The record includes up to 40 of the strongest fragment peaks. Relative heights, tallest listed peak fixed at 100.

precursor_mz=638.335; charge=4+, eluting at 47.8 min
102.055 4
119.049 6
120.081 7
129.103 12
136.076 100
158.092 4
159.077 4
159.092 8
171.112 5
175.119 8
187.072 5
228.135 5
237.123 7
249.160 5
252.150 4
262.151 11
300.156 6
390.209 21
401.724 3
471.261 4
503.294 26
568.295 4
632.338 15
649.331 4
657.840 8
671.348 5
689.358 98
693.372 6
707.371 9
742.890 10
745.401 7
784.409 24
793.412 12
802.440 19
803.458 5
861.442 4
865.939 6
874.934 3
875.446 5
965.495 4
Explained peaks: 136.076 is imm Y, 689.358 is y6, 503.294 is y4, 784.409 is b14-H2O²⁺, 390.209 is y3, 802.440 is y7, 632.338 is y5, 793.412 is b14²⁺, 262.151 is y2, 742.890 is b13²⁺, 707.371 is b12²⁺, 175.119 is y1, 657.840 is b11²⁺, 865.939 is b15-H2O²⁺, 300.156 is int LGE, 671.348 is y6-H2O, 171.112 is int VA, 228.135 is b2, 187.072 is int GE, 471.261 is b4, 102.055 is imm E, 649.331 is b11-NH3²⁺, 159.077 is int GE-CO, 252.150 is y4²⁺, 158.092 is y1-NH3, 401.724 is y7²⁺
Plausible peptides: {"LNKDTEEIRNTVATYLGEIQSR": "99%"}
Calculated mass: 2549.3085 Da | Intensity explained: 84% | Protein: Apolipoprotein Eb (apoeb, A0A1S3N6Y0) | Residues: 153-174 | Protein's organism: Salmo salar | Measured neutral mass: 2549.311 Da

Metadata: Sample source (organism): Salmo salar. Sample details: material: blood serum. Digestion: trypsin. MS2 spectra: HCD, acquired on Q Exactive.